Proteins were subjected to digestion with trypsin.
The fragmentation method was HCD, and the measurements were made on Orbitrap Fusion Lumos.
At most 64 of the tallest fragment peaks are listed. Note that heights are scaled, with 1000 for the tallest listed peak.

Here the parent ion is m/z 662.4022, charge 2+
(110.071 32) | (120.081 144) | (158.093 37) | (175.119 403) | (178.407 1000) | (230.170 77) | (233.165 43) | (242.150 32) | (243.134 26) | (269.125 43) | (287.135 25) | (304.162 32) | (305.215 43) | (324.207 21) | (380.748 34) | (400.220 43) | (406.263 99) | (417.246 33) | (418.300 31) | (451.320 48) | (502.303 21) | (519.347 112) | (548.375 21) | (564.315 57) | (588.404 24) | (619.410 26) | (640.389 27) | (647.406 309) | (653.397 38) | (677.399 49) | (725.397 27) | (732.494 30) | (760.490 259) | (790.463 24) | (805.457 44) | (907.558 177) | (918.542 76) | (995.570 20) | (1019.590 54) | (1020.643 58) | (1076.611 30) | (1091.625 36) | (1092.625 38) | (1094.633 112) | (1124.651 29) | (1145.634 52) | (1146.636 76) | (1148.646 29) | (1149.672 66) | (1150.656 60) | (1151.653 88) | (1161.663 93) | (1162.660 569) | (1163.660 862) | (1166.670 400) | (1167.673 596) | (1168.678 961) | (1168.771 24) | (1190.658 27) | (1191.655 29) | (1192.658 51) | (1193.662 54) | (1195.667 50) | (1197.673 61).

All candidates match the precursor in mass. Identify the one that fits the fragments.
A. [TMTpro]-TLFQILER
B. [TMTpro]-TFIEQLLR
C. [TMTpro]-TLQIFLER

C.

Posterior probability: 99%
Interpreted peaks: imm F at 120.081, y1-NH3 at 158.093, y1 at 175.119, y2-NH3 at 287.135, y2 at 304.162, whole tag at 305.215, y3-NH3 at 400.220, b1 at 406.263, y3 at 417.246, int(LQIF) at 502.303, b2 at 519.347, y4 at 564.315, a3 at 619.410, b3 at 647.406, prec-H2O++ at 653.397, y5 at 677.399, a4 at 732.494, b4 at 760.490, y6 at 805.457, b5 at 907.558, y7 at 918.542, b6 at 1020.643